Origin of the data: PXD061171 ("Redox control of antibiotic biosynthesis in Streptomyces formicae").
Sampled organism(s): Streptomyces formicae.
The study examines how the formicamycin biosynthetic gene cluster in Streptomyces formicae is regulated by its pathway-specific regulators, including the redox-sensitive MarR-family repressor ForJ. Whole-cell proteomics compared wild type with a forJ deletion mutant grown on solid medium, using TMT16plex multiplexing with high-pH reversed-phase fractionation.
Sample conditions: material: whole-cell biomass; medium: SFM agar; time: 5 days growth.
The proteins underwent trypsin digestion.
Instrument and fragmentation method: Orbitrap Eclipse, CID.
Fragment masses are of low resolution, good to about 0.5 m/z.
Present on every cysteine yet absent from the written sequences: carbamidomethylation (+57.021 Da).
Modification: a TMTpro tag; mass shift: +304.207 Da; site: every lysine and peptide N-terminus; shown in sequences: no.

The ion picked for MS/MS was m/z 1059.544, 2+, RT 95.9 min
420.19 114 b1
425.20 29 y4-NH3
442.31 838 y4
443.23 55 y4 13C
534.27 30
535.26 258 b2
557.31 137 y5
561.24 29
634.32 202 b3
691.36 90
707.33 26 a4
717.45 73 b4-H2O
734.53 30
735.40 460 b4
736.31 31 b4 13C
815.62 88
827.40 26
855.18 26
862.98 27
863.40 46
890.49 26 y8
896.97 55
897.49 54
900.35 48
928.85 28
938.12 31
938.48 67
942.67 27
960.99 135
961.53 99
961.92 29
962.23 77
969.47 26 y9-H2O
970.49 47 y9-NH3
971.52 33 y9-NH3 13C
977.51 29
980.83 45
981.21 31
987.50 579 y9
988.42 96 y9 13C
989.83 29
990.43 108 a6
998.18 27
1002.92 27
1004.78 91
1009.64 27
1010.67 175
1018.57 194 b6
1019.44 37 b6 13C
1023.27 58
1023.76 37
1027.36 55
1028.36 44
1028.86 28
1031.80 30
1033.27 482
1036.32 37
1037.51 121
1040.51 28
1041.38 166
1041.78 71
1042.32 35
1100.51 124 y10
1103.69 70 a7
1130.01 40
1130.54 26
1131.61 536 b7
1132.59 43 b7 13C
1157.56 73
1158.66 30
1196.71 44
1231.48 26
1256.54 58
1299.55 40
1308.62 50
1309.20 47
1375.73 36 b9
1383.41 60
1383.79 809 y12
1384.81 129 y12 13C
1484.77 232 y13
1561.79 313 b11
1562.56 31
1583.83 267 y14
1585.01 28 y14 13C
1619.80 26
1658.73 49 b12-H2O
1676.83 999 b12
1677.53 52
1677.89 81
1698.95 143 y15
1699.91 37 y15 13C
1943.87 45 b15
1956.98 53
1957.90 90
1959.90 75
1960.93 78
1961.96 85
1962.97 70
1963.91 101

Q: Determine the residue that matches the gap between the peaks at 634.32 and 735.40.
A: Between the peaks lies a gap of 101.08, matching threonine (T), for which the residue mass is 101.05.

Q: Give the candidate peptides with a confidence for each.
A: DDVTPWLPFADDPAVR (0.99)

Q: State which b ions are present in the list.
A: b1, b2, b3, b4, b6, b7, b9, b11, b12 and b15.

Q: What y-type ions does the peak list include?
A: y4, y5, y8, y9, y10, y12, y13, y14 and y15.

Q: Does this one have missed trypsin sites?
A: Missed cleavages: none.